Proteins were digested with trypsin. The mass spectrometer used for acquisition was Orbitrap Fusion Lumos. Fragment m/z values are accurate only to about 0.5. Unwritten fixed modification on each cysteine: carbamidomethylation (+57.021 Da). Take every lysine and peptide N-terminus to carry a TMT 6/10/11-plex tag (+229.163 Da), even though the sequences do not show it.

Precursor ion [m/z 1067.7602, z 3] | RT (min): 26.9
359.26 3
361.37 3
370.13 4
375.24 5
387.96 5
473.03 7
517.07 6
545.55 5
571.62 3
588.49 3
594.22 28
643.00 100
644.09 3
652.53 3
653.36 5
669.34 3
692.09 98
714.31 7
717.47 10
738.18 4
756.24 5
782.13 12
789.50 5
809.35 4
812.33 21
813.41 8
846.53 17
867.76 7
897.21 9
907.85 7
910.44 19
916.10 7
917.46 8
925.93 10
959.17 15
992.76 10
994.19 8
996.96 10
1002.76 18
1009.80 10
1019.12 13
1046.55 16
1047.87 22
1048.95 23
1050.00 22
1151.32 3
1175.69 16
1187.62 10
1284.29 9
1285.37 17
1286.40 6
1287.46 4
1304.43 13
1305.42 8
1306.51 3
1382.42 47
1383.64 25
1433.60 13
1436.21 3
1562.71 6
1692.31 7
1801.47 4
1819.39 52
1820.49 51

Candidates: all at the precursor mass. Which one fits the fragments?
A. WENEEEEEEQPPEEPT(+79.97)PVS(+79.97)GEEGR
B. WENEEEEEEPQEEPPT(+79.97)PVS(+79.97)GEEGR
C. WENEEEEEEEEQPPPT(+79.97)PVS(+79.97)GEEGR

C, sequence WENEEEEEEEEQPPPT(+79.97)PVS(+79.97)GEEGR.

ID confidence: confident, 99%
Identified fragments: y3 = 361.37 | y11-98(2+) = 594.22 | y12-98(2+) or y11(2+) = 643.00 | y12(2+) = 692.09 | y6 = 714.31 | b9(2+) = 717.47 | y13(2+) = 756.24 | y8-98 = 812.33 | b11(2+) = 846.53 | y8 or b12(2+) = 910.44 | b5 = 917.46 | b13(2+) = 959.17 | b6 = 1046.55 | b7 = 1175.69 | y11-98 = 1187.62 | y11 = 1285.37 | b8 = 1304.43 | b8 isotope = 1305.42 | y12 = 1382.42 | b9 = 1433.60 | b10 = 1562.71 | b12 = 1819.39 | b12 isotope = 1820.49